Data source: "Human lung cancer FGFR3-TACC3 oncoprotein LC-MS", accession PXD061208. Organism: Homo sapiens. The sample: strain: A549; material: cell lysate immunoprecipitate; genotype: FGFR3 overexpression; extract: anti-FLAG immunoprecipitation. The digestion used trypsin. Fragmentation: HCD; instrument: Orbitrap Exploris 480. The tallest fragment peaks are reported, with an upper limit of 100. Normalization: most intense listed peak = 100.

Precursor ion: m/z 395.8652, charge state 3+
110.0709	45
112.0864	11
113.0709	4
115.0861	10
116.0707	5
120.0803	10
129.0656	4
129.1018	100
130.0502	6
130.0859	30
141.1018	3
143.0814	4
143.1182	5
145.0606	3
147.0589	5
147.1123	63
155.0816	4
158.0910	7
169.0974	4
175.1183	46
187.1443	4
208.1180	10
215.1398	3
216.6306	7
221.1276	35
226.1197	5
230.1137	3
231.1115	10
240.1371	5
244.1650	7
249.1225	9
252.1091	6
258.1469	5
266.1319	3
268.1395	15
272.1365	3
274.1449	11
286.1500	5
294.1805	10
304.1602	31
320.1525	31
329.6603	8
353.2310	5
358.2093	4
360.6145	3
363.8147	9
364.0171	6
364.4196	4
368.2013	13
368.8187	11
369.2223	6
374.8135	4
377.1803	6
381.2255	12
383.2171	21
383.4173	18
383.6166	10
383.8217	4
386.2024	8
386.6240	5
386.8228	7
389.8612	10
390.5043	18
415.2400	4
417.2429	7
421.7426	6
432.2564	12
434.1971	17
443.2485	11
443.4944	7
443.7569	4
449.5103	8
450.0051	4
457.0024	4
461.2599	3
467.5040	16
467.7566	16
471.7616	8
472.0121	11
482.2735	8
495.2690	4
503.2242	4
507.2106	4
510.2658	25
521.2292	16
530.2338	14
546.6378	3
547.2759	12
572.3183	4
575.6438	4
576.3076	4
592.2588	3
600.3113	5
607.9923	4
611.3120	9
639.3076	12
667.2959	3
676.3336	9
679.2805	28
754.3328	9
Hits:
1. (-17.03)-QRLEEDKER, near certain, 99%
Theoretical neutral mass: 1184.5786 Da
Precursor error: -4.0 ppm
Explained intensity: 24%
Precursor neutral mass: 1184.574 Da
Ion assignments:
175.1183  y1
304.1602  y2
510.2658  b4
268.1395  b2
639.3076  b5
381.2255  b3
547.2759  y4
432.2564  y3
274.1449  y4^2+
112.0864  immonium R-17
389.8612  parent-18^3+
208.1180  y3-17^2+
611.3120  a5
754.3328  b6
329.6603  y5-18^2+
482.2735  a4
158.0910  y1-17
216.6306  y3^2+
353.2310  a3
286.1500  y2-18